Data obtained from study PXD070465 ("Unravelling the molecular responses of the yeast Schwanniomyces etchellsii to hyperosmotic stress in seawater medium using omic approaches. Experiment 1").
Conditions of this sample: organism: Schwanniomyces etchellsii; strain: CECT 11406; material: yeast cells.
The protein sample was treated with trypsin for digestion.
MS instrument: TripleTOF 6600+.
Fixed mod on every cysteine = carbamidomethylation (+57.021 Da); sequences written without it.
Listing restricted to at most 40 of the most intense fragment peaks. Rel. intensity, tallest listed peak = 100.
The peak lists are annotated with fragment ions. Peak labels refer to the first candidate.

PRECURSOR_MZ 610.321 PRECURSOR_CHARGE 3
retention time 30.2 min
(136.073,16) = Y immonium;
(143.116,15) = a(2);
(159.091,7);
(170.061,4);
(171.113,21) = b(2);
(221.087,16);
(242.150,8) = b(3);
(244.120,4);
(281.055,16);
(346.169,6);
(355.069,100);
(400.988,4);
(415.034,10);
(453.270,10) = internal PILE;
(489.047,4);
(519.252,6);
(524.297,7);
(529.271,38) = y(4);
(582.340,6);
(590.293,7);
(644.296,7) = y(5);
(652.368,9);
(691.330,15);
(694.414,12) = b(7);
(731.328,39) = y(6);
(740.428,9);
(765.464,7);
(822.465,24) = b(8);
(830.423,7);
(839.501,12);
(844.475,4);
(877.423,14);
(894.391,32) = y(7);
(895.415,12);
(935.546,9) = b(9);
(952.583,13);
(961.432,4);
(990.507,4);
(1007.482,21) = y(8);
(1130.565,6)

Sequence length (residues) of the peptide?
Residues: 16.

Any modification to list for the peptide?
No reportable modification.

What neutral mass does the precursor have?
1827.941 Da; that is (m/z − 1.00728) times 3.

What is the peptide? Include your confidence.
AVAPILEQLYSDPEQR (99%)